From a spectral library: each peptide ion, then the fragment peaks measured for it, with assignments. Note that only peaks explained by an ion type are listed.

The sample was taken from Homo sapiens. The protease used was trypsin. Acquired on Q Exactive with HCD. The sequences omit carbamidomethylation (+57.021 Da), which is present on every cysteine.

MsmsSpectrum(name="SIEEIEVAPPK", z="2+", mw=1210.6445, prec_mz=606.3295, msms=[(84.044, 8.4, "immonium E-H2O"), (84.081, 5.9, "immonium K-NH3"), (86.097, 46.0, "immonium L/I"), (102.055, 5.9, "immonium E"), (129.102, 9.7, "y1-H2O"), (130.086, 3.9, "y1-NH3"), (147.112, 8.8, "y1"), (169.096, 4.8, "internal-AP"), (173.128, 100.0, "a2"), (201.123, 24.7, "b2"), (215.138, 18.5, "internal-IE-CO"), (226.154, 3.8, "y2-H2O"), (231.096, 4.6, "internal-EE-CO"), (243.132, 15.6, "internal-IE"), (244.164, 23.0, "y2"), (259.091, 9.8, "internal-EE"), (330.163, 4.4, "b3"), (341.217, 78.5, "y3"), (354.163, 4.5, "internal-IEE-H2O"), (372.174, 3.7, "internal-IEE"), (412.254, 16.7, "y4"), (511.324, 4.6, "y5"), (640.366, 9.7, "y6"), (753.448, 9.0, "y7"), (882.485, 5.7, "y8"), (968.486, 4.5, "b9"), (1011.531, 13.8, "y9")])
Chance of being right: 99%

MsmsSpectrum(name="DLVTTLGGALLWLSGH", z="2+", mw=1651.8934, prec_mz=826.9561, msms=[(156.076, 26.0, "y1"), (159.091, 24.8, "immonium W"), (201.122, 85.9, "a2"), (228.133, 26.0, "internal-LGG"), (229.118, 100.0, "b2"), (299.168, 15.5, "internal-LGGA"), (300.130, 50.0, "y3"), (328.185, 53.7, "b3"), (413.212, 46.8, "y4"), (599.290, 54.4, "y5"), (712.369, 21.0, "y6"), (1010.526, 34.2, "y10")])
Chance of being right: 99%

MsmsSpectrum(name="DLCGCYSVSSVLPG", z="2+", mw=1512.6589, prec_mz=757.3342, msms=[(133.043, 7.8, "immonium C(cam)"), (136.075, 16.7, "immonium Y"), (173.092, 100.0, "y2"), (201.123, 9.7, "a2"), (218.059, 3.3, "internal-CG"), (229.116, 3.4, "b2"), (256.129, 2.7, "internal-SVS-H2O"), (274.139, 2.0, "internal-SVS"), (286.175, 5.2, "y3"), (331.142, 2.0, "internal-LCG"), (378.088, 4.5, "internal-CGC"), (389.148, 3.8, "b3"), (606.197, 3.6, "b5"), (741.267, 2.2, "a6"), (769.261, 2.6, "b6"), (838.286, 4.3, "b7-H2O"), (856.289, 3.8, "b7"), (937.352, 3.3, "b8-H2O")])
Chance of being right: 99%